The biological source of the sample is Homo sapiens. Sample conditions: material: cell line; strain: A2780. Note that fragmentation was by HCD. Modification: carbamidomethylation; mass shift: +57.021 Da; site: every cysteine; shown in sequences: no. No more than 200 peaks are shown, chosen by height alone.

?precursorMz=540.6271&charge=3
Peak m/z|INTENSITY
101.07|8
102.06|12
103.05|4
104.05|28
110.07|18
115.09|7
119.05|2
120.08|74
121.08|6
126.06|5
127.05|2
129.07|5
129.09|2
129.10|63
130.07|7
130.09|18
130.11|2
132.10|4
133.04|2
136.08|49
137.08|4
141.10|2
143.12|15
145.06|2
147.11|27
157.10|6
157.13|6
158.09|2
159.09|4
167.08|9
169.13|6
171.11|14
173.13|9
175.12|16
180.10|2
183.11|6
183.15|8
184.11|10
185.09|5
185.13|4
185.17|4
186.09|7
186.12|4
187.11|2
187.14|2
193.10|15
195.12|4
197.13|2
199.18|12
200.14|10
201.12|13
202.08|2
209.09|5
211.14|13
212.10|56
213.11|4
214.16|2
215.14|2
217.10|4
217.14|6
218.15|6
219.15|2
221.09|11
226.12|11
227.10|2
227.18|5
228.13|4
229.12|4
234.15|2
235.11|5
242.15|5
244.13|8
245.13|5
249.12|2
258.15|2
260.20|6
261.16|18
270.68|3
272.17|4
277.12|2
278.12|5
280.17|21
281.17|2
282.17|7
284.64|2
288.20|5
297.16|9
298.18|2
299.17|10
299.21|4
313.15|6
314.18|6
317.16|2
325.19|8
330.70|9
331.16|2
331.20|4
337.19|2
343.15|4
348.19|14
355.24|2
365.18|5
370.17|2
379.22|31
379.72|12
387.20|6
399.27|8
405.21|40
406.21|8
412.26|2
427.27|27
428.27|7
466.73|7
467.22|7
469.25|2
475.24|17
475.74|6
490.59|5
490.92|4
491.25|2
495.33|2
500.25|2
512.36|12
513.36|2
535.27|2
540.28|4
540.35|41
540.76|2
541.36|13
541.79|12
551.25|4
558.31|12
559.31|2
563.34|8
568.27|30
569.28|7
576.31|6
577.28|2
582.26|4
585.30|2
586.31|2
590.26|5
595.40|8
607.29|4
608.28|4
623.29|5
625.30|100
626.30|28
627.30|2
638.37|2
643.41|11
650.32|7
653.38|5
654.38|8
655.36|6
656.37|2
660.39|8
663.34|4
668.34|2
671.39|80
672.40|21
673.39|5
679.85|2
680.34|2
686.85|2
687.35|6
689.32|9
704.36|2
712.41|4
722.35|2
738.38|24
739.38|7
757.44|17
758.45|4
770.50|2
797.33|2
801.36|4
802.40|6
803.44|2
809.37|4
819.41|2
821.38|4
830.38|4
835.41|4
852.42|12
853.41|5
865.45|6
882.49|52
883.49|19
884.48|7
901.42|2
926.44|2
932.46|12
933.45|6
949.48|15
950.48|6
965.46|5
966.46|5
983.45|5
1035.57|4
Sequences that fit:
1. KGQILMPNIGYGSNK [98%]
Modified residues: none; Monoisotopic mass: 1618.8501 Da; Mass error: +5.8 ppm; Explained intensity: 57%; Protein's organism: Homo sapiens
Explained peaks: 101.07 = Imm-Q; 104.05 = Imm-M; 127.05 = internal GS-H2O; 129.10 = y1-H2O; 130.09 = y1-NH3; 130.11 = y1-H2O iso1; 136.08 = Imm-Y; 137.08 = Imm-Y iso1; 143.12 = internal IG-CO; 145.06 = internal GS; 147.11 = y1; 158.09 = internal GQ-CO; 171.11 = internal IG; 184.11 = internal PN-CO; 186.09 = internal GQ; 186.12 = b2; 193.10 = internal GY-CO; 199.18 = internal IL-CO; 200.14 = internal NI-CO; 202.08 = internal SN; 212.10 = internal PN; 213.11 = internal PN iso1; 214.16 = internal QI-CO; 217.14 = internal LM-CO; 221.09 = internal GY; 227.18 = internal IL; 228.13 = internal NI; 242.15 = internal QI; 244.13 = y2-NH3; 245.13 = internal LM; 261.16 = y2; 270.68 = b5^2; 278.12 = internal GYG; 284.64 = y5^2; 297.16 = b3-NH3; 299.17 = internal GQI; 313.15 = y6^2; 314.18 = b3; 325.19 = internal PNI; 331.16 = y3-NH3; 343.15 = internal MPN; 348.19 = y3; 355.24 = internal QIL; 387.20 = y4-H2O; 399.27 = a4; 405.21 = y4; 406.21 = y4 iso1; 412.26 = internal GQIL; 427.27 = b4; 466.73 = y9-NH3^2; 475.24 = y9^2; 475.74 = y9^2 iso1; 551.25 = y5-NH3; 568.27 = y5; 569.28 = y5 iso1; 607.29 = y6-H2O; 625.30 = y6; 626.30 = y6 iso1; 627.30 = y6 iso2; 653.38 = b6-H2O; 671.39 = b6; 672.40 = b6 iso1; 738.38 = y7; 739.38 = y7 iso1; 852.42 = y8; 882.49 = b8; 883.49 = b8 iso1; 932.46 = y9-NH3; 949.48 = y9; 950.48 = y9 iso1; 1035.57 = b10-NH3